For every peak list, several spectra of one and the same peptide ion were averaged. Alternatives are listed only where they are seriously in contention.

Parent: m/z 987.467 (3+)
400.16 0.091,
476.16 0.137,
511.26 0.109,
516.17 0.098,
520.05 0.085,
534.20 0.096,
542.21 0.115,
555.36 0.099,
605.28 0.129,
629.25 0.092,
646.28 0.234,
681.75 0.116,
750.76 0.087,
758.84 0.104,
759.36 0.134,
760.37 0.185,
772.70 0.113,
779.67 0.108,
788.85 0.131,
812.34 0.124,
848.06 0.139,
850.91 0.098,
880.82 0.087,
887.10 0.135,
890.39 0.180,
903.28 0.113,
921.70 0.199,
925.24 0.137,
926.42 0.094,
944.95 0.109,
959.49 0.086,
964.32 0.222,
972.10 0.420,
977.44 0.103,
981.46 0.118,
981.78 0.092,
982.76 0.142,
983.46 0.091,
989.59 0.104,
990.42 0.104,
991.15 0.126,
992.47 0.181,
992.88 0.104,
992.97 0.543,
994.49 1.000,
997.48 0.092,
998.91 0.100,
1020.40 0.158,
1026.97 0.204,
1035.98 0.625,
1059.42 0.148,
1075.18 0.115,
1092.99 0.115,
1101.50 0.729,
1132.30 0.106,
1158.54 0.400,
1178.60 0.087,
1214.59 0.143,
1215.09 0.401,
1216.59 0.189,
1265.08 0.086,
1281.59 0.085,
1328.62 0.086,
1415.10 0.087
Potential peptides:
1. GETNMLLMSPGEALHSN(deam)GVHHVDVETGK [probable, 90%]
Formula: C124H198N36O44S2; Calculated monoisotopic mass: 2959.3804 Da; Share of listed intensity explained: 36%
Labelled peaks:
y9 2+ 511.26
y14 2+ 758.84
y16 2+ 850.91
y19 2+ 992.47
y20 2+ 1035.98
y21 2+ 1101.50
b6 646.28
b7 759.36
b8 890.39
b9 977.44
b23 2+ 1214.59
b25 2+ 1328.62
y19-H2O 2+ 983.46
y20-H2O 2+ 1026.97
y21-NH3 2+ 1092.99
b5-NH3 516.17
b6-NH3 629.25
parent-H2O 3+ 981.46
parent-NH3 3+ 981.78
b23 2+ isotope 1215.09

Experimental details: The analysed material came from Zea mays. Tandem mass spectra were obtained by CID.